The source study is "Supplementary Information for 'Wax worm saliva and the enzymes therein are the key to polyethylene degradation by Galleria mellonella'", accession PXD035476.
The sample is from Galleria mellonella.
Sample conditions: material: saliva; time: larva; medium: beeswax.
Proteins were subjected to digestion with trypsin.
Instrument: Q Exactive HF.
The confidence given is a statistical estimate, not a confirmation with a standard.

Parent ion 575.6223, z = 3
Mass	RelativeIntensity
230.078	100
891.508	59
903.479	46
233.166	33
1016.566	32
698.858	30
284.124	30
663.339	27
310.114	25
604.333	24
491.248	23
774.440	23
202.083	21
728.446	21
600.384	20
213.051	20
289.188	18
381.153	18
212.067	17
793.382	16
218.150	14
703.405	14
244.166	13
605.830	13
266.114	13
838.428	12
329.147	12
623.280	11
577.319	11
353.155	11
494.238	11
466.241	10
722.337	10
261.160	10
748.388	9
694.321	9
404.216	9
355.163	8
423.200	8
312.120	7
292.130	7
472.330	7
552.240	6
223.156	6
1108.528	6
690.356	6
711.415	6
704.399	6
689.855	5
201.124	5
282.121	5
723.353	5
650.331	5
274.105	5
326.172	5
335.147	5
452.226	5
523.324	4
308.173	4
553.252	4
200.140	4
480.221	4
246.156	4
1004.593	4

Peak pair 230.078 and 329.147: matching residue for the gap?
Gap of 99.069 observed, consistent with residue mass 99.068 for valine (V).

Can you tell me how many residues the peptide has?
Length: 17 residues.

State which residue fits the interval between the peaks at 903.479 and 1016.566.
The spacing of 113.087 matches leucine or isoleucine (L/I), whose residue mass is 113.084.

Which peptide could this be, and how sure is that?
DNVAN[Deamidated]GHIEAVLSDAAK
Match confidence: 99%
Close rivals: none in contention

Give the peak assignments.
  200.140 y2-H2O
  201.124 y2-NH3
  202.083 a2
  212.067 b2-H2O
  213.051 b2-NH3
  218.150 y2
  230.078 b2
  274.105 internal SDA
  289.188 y3
  308.173 internal GHI
  310.114 internal N[Deamidated]GH
  312.120 b3-NH3
  329.147 b3
  381.153 internal AN[Deamidated]GH
  404.216 y4
  423.200 internal N[Deamidated]GHI
  466.241 y14+++
  491.248 y5
  577.319 y11++
  604.333 y6
  605.830 y12++
  663.339 y13++
  689.855 y14-H2O++
  690.356 y14-H2O++ isotope
  698.858 y14++
  703.405 y7
  748.388 y15++
  774.440 y8
  903.479 y9
  1016.566 y10